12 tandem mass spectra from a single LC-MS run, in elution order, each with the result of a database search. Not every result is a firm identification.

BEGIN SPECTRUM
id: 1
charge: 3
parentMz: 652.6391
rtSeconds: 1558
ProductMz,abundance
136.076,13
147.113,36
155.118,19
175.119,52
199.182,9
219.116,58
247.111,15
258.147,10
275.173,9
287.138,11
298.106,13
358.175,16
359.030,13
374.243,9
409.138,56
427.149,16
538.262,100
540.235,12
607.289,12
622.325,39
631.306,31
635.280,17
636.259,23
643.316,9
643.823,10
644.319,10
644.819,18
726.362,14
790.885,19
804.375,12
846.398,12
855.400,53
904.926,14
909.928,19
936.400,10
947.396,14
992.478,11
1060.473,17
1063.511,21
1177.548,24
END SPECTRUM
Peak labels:
- immonium Y, 136.076
- y1, 147.113
- a2, 219.116
- b2, 247.111
- y2-NH3, 258.147
- y2, 275.173
- y3, 374.243
- precursor-CH4SO^3, 631.306
- y12^2, 726.362
- y13^2, 790.885
- y7, 804.375
- y14-H2O^2, 846.398
- y14^2, 855.400
- y15^2, 904.926
Sequence: M(ox)VEEAERYKAEDDVQK, high
Modifications: oxidation on M1
Formula: C81H130N22O32S
Theoretical neutral mass: 1954.8942 Da
Measured neutral mass: 1954.895 Da
Apparently also in the isolation window: KNASAC(cam)ADELVK, 2+, precursor 653.33. Ions: b9 947.396, y9 992.478, b10 1060.473, y10 1063.511, y11 1177.548

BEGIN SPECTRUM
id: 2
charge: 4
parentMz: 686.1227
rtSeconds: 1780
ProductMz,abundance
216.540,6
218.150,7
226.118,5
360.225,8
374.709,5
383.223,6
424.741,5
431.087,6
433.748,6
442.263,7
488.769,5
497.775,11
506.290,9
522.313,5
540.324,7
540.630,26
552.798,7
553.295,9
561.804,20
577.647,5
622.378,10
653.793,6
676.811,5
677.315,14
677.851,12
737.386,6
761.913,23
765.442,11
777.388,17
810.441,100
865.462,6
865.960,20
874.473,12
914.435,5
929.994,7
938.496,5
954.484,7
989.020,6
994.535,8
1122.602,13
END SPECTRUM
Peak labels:
- y2, 218.150
- int PQ, 226.118
- y4, 360.225
- b7-NH3^2, 374.709
- b7^2, 383.223
- b8-H2O^2, 424.741
- b8^2, 433.748
- b9-H2O^2, 488.769
- b9^2, 497.775
- b5-H2O, 522.313
- b5, 540.324
- y16^3, 540.630
- b10-H2O^2, 552.798
- b10-NH3^2, 553.295
- b10^2, 561.804
- y15^2, 761.913
- b7, 765.442
- y16^2, 810.441
- y17-H2O^2, 865.462
- y17-NH3^2, 865.960
- y17^2, 874.473
- y18-NH3^2, 929.994
- y18^2, 938.496
- y10, 954.484
- y19^2, 989.020
- b9, 994.535
- b10, 1122.602
Sequence: KRPASPQTQQPPLTTRPPPTSDAAAK, fairly high
Modifications: none
Formula: C118H197N37O38
Theoretical neutral mass: 2740.4620 Da
Measured neutral mass: 2740.462 Da

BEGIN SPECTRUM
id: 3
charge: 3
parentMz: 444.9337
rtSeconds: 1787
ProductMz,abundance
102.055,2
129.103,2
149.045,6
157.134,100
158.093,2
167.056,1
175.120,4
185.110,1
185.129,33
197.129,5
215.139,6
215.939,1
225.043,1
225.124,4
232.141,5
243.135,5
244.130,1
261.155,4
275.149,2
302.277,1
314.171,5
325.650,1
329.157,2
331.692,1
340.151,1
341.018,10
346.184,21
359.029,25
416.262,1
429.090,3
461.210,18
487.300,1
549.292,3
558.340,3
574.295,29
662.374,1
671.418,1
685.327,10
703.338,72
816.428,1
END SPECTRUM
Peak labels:
- b3^2, 158.093
- y1, 175.120
- b5^2, 275.149
- b6^2, 331.692
- y4, 416.262
- y5, 487.300
- b5, 549.292
- y6, 558.340
- b6, 662.374
- y7, 671.418
Sequence: SARPHLIAAAVAR, fairly high
Modifications: none
Formula: C58H101N21O15
Theoretical neutral mass: 1331.7786 Da
Measured neutral mass: 1331.779 Da

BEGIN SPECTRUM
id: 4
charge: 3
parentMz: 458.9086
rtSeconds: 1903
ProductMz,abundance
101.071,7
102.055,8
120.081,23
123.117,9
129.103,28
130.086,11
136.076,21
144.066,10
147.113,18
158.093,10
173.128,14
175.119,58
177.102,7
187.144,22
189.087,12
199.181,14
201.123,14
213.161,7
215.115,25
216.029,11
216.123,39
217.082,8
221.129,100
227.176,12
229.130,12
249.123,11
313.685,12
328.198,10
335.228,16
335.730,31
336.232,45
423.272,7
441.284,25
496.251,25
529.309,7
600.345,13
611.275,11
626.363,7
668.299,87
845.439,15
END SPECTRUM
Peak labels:
- immonium E, 102.055
- y1-H2O, 129.103
- y1-NH3, 130.086
- y1, 147.113
- a2, 189.087
- b2, 217.082
- y8, 845.439
Sequence: DTVTLGTEDAPKK, fairly high
Modifications: none
Formula: C58H99N15O23
Theoretical neutral mass: 1373.7038 Da
Measured neutral mass: 1373.704 Da

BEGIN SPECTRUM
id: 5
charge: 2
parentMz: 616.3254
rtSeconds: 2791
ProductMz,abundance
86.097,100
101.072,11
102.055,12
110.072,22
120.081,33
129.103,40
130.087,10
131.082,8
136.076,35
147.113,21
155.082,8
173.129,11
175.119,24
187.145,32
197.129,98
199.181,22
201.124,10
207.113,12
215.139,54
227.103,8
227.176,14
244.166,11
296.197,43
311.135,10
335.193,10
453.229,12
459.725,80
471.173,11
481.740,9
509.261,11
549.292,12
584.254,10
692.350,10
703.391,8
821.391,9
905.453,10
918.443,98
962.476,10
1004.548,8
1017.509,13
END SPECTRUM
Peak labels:
- immonium L/I, 86.097
- immonium E, 102.055
- y1-H2O, 129.103
- y1-NH3, 130.087
- y1, 147.113
- int TV-CO, 173.129
- a2, 187.145
- b2-H2O, 197.129
- int TV, 201.124
- b2, 215.139
- int PE, 227.103
- b3-H2O, 296.197
- y3, 335.193
- y8^2, 459.725
- int PEDE, 471.173
- y9^2, 509.261
- int PEDEI, 584.254
- y6, 692.350
- y7, 821.391
- y8, 918.443
- y9, 1017.509
Sequence: ITVPEDEITSK, high
Modifications: none
Formula: C53H90N12O21
Theoretical neutral mass: 1230.6343 Da
Measured neutral mass: 1230.636 Da

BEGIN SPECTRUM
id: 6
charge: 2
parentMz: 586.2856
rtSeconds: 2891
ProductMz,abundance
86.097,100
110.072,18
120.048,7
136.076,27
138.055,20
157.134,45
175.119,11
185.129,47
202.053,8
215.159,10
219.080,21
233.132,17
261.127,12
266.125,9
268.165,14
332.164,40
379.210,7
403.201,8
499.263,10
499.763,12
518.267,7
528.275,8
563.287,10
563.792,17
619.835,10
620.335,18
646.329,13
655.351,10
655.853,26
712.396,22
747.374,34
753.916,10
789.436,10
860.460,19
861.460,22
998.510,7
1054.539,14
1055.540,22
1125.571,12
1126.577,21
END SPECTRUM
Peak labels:
- immonium Y, 136.076
Sequence: YSDFVNAVEK, low
Measured neutral mass: 1170.557 Da
Apparently also in the isolation window: IAM(ox)LAIAGHLTQQNTR, 3+, precursor 585.32. Ions: y1 175.119, b2 185.129, b3 332.164, y4 518.267, y5 646.329, y6 747.374, y7 860.460, y9 1054.539, y10 1125.571

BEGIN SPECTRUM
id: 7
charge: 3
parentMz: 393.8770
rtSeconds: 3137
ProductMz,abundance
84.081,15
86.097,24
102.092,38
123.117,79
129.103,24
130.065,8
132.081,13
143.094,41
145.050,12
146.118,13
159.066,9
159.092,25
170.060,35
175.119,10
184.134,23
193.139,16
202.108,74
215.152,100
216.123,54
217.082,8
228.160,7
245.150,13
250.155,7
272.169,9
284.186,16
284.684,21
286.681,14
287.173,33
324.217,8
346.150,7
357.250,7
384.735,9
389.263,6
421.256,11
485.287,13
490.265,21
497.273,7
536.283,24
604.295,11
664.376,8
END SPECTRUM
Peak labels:
- immonium K-NH3, 84.081
- immonium L/I, 86.097
- immonium W, 159.092
- y1, 175.119
- y3, 421.256
- y8^2, 497.273
- y4, 536.283
- y5, 664.376
Sequence: WSELKDFVR, fairly high
Modifications: none
Formula: C55H82N14O15
Theoretical neutral mass: 1178.6084 Da
Measured neutral mass: 1178.609 Da

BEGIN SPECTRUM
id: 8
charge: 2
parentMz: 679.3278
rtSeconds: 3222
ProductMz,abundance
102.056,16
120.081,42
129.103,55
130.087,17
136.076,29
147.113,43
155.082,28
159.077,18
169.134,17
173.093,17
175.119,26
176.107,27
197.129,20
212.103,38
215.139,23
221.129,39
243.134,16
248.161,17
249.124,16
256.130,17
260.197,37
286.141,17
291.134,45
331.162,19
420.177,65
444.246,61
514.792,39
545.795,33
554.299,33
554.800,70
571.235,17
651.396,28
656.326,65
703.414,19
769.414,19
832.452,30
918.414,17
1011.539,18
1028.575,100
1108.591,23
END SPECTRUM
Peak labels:
- immonium E, 102.056
- y1-H2O, 129.103
- y1-NH3, 130.087
- y1, 147.113
- y4, 444.246
- b6-H2O, 571.235
- y6, 656.326
- y7, 769.414
Sequence: SDDGTLIPDPEAK, fairly high
Modifications: none
Formula: C57H92N14O24
Theoretical neutral mass: 1356.6409 Da
Measured neutral mass: 1356.641 Da

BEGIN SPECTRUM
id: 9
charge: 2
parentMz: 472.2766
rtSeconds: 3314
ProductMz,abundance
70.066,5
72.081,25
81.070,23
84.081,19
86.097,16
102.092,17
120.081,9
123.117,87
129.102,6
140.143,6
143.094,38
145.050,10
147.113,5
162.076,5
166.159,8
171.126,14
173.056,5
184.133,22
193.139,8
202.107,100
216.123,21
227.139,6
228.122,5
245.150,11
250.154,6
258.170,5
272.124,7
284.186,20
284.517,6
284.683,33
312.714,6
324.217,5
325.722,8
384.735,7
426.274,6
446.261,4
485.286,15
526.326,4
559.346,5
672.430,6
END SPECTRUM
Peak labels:
- immonium V, 72.081
- immonium K-NH3, 84.081
- immonium L/I, 86.097
- y1-H2O, 129.102
- y1, 147.113
- b2, 173.056
- b3, 272.124
- y4, 446.261
- y5, 559.346
- y6, 672.430
Sequence: DGVLLAVEK, fairly high
Modifications: none
Formula: C42H74N10O14
Theoretical neutral mass: 942.5386 Da
Measured neutral mass: 942.539 Da

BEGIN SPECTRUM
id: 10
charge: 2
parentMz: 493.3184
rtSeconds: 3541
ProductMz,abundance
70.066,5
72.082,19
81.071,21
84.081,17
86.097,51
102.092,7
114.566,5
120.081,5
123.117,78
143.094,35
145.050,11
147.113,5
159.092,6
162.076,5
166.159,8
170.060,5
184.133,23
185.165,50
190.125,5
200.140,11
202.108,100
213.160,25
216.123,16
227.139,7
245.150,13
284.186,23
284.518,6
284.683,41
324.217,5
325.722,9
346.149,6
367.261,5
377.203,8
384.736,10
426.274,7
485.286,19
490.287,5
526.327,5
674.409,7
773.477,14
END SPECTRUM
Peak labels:
- immonium V, 72.082
- immonium K-NH3, 84.081
- immonium L/I, 86.097
- y1, 147.113
- a2, 185.165
- b2, 213.160
- y3, 377.203
- y4, 490.287
- y6, 674.409
- y7, 773.477
Sequence: IVVAILTEK, high
Modifications: none
Formula: C46H84N10O13
Theoretical neutral mass: 984.6219 Da
Measured neutral mass: 984.622 Da

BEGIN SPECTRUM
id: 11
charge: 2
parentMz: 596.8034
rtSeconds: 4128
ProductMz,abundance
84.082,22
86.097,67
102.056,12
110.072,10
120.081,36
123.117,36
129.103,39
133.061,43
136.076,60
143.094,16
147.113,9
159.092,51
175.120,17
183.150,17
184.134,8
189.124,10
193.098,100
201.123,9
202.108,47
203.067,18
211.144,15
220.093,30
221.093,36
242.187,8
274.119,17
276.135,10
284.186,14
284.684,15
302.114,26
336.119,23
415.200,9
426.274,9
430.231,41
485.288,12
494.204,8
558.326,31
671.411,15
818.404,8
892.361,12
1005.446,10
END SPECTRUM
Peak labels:
- immonium K-NH3, 84.082
- immonium L/I, 86.097
- y1, 133.061
- immonium Y, 136.076
- immonium W, 159.092
- int PI-CO, 183.150
- a2, 193.098
- int IS, 201.123
- y2-NH3, 203.067
- int PI, 211.144
- y2, 220.093
- b2, 221.093
- int LK, 242.187
- int DW-CO, 274.119
- int DW, 302.114
- b3, 336.119
- int DWL, 415.200
- int KPIS, 426.274
- y4, 430.231
- y5, 558.326
- y6, 671.411
Sequence: GYDWLKPISN, high
Modifications: none
Formula: C56H81N13O16
Theoretical neutral mass: 1191.5924 Da
Measured neutral mass: 1191.592 Da

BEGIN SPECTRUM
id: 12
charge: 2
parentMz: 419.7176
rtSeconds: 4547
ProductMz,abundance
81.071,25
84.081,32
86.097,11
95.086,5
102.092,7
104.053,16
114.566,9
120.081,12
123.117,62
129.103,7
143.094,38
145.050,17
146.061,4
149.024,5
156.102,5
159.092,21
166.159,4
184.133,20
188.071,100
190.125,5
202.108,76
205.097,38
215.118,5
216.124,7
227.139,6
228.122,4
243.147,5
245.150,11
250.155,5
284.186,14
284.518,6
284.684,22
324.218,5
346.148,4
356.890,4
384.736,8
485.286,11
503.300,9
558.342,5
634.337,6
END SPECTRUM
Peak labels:
- immonium K-NH3, 84.081
- immonium L/I, 86.097
- immonium M, 104.053
- immonium F, 120.081
- immonium W, 159.092
- y1, 205.097
- b5-H2O^2, 243.147
- b5-H2O, 485.286
- b5, 503.300
- b6, 634.337
Sequence: KGLFGMW, fairly high
Modifications: none
Formula: C41H59N9O8S
Theoretical neutral mass: 837.4207 Da
Measured neutral mass: 837.421 Da

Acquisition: Species: Ectocarpus siliculosus. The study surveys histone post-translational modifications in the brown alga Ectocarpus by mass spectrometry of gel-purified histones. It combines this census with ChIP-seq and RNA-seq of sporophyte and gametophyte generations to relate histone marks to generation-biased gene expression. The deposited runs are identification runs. Sample conditions: strain: Ec32; material: histones from isolated nuclei; extract: acid-extracted histones, SDS-PAGE gel band, protease digest. The proteins underwent trypsin digestion. Spectra were recorded on Q Exactive HF-X using HCD fragmentation.